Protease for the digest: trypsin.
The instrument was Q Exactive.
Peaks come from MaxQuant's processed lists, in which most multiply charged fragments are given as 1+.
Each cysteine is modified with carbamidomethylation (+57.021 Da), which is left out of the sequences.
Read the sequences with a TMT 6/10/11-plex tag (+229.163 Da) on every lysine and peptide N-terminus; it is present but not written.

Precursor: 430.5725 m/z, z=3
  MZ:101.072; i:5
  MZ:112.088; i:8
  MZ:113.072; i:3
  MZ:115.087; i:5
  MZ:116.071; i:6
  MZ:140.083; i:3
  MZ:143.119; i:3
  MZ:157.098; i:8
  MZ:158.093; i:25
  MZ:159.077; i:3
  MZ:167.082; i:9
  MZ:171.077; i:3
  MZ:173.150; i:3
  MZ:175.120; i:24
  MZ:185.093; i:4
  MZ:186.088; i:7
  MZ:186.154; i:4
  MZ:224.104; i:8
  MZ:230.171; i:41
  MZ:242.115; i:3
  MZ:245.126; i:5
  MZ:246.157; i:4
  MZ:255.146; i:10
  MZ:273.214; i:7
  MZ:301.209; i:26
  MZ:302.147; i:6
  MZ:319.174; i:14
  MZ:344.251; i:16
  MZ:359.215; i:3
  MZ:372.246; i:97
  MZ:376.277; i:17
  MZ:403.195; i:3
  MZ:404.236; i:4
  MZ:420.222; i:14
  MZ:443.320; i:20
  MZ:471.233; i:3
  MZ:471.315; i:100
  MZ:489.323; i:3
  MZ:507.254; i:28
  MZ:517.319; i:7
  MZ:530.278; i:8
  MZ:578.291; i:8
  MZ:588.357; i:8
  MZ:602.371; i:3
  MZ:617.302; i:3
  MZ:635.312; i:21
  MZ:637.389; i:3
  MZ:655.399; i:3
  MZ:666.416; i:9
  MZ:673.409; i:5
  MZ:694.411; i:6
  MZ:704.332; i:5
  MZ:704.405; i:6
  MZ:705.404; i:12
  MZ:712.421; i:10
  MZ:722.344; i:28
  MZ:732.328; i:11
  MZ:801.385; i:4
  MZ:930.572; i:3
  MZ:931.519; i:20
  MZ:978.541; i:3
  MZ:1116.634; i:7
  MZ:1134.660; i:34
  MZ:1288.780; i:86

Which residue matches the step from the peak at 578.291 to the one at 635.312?
The gap amounts to 57.021; the matching residue is glycine (G) at residue mass 57.021.

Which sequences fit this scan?
AAVPSGASTGSR
Posterior probability: 99%

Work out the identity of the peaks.
175.120: y1+, 319.174: y3+, 420.222: y4+, 507.254: y5+, 578.291: y6+, 635.312: y7+, 722.344: y8+, 301.209: b1+, 372.246: b2+, 471.315: b3+, 655.399: b5+, 712.421: b6+, 158.093: y1-NH3+, 245.126: y2-NH3+, 302.147: y3-NH3+, 403.195: y4-NH3+, 617.302: y7-H2O+, 704.332: y8-H2O+, 801.385: y9-H2O+, 637.389: b5-H2O+, 694.411: b6-H2O+, 273.214: a1+, 344.251: a2+, 443.320: a3+, 157.098: internal PS-CO, 159.077: internal AS, 167.082: internal PS-H2O, 185.093: internal PS, 224.104: internal PSG-H2O, 242.115: internal PSG, 112.088: imm R-NH3, 230.171: whole tag

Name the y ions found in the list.
y1, y3, y4, y5, y6, y7 and y8.

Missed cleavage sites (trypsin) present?
None were missed.

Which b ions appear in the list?
b1, b2, b3, b5 and b6.

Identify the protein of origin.
Enolase (eno, Q0KCE2), residues 35 to 46.